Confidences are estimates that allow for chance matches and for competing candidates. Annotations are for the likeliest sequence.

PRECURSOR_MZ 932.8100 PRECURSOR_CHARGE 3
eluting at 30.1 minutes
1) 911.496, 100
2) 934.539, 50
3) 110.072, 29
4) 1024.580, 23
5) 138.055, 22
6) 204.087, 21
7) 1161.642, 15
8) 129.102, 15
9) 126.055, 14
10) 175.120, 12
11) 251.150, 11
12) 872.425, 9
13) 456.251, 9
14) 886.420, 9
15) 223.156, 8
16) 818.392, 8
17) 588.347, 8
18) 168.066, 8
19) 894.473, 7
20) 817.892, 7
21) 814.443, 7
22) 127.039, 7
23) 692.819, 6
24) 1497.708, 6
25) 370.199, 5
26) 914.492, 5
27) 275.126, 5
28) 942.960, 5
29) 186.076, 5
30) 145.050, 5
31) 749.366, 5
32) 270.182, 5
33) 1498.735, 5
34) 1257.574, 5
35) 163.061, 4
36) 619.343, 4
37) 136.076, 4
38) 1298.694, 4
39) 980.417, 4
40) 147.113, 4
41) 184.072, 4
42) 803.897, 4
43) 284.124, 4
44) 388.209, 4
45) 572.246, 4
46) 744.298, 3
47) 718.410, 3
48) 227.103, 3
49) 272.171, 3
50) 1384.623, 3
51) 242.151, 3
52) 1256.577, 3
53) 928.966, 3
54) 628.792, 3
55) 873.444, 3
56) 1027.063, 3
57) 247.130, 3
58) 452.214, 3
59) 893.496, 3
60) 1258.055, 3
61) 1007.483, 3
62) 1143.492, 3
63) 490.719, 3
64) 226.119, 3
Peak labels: 175.12 -> y(1) | 588.35 -> y(5) | 814.44 -> y(7) | 911.50 -> y(8) | 456.25 -> y(8)++ | 1024.58 -> y(9) | 1161.64 -> y(10) | 1298.69 -> y(11) | 744.30 -> b(7) | 980.42 -> b(9) | 490.72 -> b(9)++ | 1143.49 -> b(10) | 572.25 -> b(10)++ | 1256.58 -> b(11) | 628.79 -> b(11)++ | 1384.62 -> b(12) | 692.82 -> b(12)++ | 1497.71 -> b(13) | 749.37 -> b(13)++ | 817.89 -> b(14)++ | 886.42 -> b(15)++ | 942.96 -> b(16)++ | 893.50 -> y(8)-H2O | 894.47 -> y(8)-NH3 | 223.16 -> internal LH-CO | 227.10 -> internal PE | 242.15 -> internal LQ | 247.13 -> internal HH-CO | 251.15 -> internal LH | 275.13 -> internal HH | 284.12 -> internal GPE | 388.21 -> internal LHH | 452.21 -> internal PPEQ | 110.07 -> imm H | 136.08 -> imm Y | 818.39 -> b(14)++ iso1 | 1257.57 -> b(11) iso1
Assignment: GC(cam)GPEKDHVYLQLHHLPPEQLATR isolated at M+1, high, 90%
PTMs: carbamidomethylation on C2; Calculated monoisotopic mass: 2794.3973 Da; Matched intensity: 61%; Bond coverage: 12 of 23; Protein's organism: Homo sapiens

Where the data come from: The sample comes from Homo sapiens. Sample details: material: ejaculated spermatozoa. For digestion, trypsin was used. Tandem mass spectra were obtained by HCD.